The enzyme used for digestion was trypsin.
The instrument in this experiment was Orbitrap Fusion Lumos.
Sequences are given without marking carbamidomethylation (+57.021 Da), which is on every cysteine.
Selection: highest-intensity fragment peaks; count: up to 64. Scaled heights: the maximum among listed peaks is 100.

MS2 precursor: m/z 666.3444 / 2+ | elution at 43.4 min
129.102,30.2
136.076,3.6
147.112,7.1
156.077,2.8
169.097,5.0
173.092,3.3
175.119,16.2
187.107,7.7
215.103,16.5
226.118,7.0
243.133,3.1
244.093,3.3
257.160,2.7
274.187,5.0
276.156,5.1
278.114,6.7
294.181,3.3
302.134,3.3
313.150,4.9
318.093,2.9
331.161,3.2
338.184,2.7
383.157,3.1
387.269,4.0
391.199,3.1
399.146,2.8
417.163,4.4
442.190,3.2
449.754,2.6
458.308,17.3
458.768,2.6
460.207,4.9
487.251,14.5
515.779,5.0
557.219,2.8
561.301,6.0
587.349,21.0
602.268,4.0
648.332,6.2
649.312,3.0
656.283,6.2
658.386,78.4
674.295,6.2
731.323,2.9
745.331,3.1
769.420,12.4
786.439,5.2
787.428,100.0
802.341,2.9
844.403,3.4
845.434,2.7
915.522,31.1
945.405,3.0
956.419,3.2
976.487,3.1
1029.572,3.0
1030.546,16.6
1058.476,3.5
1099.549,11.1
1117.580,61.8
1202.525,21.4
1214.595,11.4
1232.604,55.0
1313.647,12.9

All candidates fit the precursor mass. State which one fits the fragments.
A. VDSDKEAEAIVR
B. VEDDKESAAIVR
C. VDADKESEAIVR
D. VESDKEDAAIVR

Answer: A
Ion matches (b and y): 18 for A, 6 for B, 10 for C and 6 for D.

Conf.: confident
Assignments:
787.428,y7
658.386,y6
1117.580,y10
1232.604,y11
915.522,y8
587.349,y5
458.308,y4
1030.546,y9
215.103,b2
175.119,y1
769.420,y7-H2O
1214.595,y11-H2O
187.107,a2
656.283,b6-H2O
674.295,b6
274.187,y2
515.779,y9²⁺
313.150,int. SDK-H2O
417.163,b4
387.269,y3
302.134,b3
331.161,int. SDK
745.331,b7
945.405,b9
318.093,int. DSD
399.146,b4-H2O
257.160,y2-NH3
449.754,y8-NH3²⁺